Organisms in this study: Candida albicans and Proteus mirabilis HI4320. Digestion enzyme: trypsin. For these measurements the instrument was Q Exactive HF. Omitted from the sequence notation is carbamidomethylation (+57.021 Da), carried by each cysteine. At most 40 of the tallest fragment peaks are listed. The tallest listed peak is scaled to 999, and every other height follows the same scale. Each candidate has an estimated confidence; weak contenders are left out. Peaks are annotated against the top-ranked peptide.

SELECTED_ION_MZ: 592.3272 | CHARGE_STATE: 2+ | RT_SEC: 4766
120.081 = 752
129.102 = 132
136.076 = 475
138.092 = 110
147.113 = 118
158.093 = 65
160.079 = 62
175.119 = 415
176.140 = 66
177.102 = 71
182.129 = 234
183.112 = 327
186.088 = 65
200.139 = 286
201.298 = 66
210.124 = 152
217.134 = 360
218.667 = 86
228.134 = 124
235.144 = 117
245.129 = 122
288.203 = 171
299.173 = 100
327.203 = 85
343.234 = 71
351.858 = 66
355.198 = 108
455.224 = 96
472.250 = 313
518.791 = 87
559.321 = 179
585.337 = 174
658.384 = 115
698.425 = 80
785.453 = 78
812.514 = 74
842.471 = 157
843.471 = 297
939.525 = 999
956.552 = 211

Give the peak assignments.
F immonium at 120.081, y1-NH3 at 158.093, y1 at 175.119, a2 at 217.134, b2 at 245.129, int. PGSI at 355.198, y4-NH3 at 455.224, y4 at 472.250, y10(2+) at 518.791, y5 at 585.337, y6 at 698.425, y7 at 785.453, y8 at 842.471, y9 at 939.525

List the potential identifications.
FPPGSILPAER
Assignment confidence: 99%